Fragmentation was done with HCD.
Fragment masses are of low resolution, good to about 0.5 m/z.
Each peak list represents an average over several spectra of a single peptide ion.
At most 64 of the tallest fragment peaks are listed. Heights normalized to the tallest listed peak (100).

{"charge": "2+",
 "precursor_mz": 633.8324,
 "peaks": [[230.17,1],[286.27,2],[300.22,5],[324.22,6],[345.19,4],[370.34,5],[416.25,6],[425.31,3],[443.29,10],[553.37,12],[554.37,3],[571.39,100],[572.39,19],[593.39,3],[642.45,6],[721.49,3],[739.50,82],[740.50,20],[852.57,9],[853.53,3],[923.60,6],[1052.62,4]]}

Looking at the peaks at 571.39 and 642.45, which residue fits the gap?
The observed gap, 71.06, agrees with the residue mass of alanine (A), 71.04.

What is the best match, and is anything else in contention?
DVEALPAPPETK
Confidence: 0.99

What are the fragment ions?
y5 (571.39), y6 (642.45), y7 (739.50), y7++ (370.34), y8 (852.57), y9 (923.60), y10 (1052.62), y2-H2O (230.17), y5-H2O (553.37), y7-H2O (721.49), y5 M+1 (572.39), y7 M+1 (740.50), y8 M+1 (853.53)

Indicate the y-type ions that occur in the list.
y5, y6, y7, y8, y9 and y10.

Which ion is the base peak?
The identity of the m/z 571.39 peak is y5: the last 5 residues (PPETK), charge 1+.

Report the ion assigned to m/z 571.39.
At m/z 571.39 the ion is y5, which denotes the last 5 residues (PPETK), charge 1+.